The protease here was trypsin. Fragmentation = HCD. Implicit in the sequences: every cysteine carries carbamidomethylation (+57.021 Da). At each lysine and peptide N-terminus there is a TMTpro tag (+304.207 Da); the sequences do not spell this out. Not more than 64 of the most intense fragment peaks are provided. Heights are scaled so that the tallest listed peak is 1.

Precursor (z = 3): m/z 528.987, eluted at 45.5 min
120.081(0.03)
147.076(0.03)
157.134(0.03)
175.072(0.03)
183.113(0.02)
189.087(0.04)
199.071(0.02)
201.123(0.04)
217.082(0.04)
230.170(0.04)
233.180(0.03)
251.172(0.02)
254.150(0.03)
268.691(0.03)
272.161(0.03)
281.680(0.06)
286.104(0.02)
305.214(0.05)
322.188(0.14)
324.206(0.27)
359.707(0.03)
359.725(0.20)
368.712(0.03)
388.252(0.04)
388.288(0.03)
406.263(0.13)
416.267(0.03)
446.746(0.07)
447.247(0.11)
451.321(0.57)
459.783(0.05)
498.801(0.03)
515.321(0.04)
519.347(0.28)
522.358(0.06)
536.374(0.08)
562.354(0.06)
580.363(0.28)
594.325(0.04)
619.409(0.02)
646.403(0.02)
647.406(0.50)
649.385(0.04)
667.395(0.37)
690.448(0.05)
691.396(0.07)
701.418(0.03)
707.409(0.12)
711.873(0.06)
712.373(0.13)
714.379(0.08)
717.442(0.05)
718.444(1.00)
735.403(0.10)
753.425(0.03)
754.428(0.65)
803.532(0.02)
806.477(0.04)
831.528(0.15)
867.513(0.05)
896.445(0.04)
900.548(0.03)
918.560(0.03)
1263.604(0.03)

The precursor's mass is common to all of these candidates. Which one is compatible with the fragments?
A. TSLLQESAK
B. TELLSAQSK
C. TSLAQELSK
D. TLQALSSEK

Answer: D, TLQALSSEK.

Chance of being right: 99%
Peak labels: 718.444 = b4, 754.428 = y4, 451.321 = y1, 647.406 = b3, 667.395 = y3, 580.363 = y2, 519.347 = b2, 831.528 = b5, 406.263 = b1, 562.354 = y2-H2O, 281.680 = y2-H2O++, 867.513 = y5, 690.448 = a4, 305.214 = whole tag, 201.123 = int LS, 649.385 = y3-H2O, 217.082 = int SE, 189.087 = int SE-CO, 254.150 = int ALS-H2O, 147.076 = int SS-CO, 175.072 = int SS, 701.418 = b4-NH3, 918.560 = b6, 368.712 = y4-H2O++, 272.161 = int ALS, 900.548 = b6-H2O, 619.409 = a3, 183.113 = int LS-H2O, 803.532 = a5, 199.071 = int SE-H2O